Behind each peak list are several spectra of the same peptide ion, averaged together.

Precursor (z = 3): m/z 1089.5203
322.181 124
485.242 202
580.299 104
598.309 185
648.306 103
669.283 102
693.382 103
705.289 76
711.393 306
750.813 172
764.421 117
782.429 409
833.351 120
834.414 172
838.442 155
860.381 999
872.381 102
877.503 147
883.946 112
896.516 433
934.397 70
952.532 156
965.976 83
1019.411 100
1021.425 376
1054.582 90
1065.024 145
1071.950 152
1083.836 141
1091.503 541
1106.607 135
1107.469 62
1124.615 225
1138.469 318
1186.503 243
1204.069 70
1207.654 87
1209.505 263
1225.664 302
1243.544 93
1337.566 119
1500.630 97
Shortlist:
* ATGPATVLAIGTATPANC(cam)VYQADYPDYYFR, 99%
Modified residues: carbamidomethylation on C18
Chemical formula: C148H216N36O46S
Calculated monoisotopic mass: 3265.5390 Da
Intensity explained: 72%
Bond coverage: 16 of 29
Labelled peaks:
322.181  y2
485.242  y3
648.306  y4
860.381  y6
1138.469  y8
1209.505  y9
1337.566  y10
669.283  y10(2+)
1500.630  y11
750.813  y11(2+)
1021.425  y16(2+)
1071.950  y17(2+)
1107.469  y18(2+)
1186.503  y20(2+)
598.309  b7
711.393  b8
782.429  b9
952.532  b11
1124.615  b13
1225.664  b14
580.299  b7-H2O
693.382  b8-H2O
764.421  b9-H2O
877.503  b10-H2O
1106.607  b13-H2O
1207.654  b14-H2O
1083.836  prec-NH3(3+)
705.289  int(PANC(cam)VY)

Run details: Source species: Zea mays. Ion dissociation was performed by CID.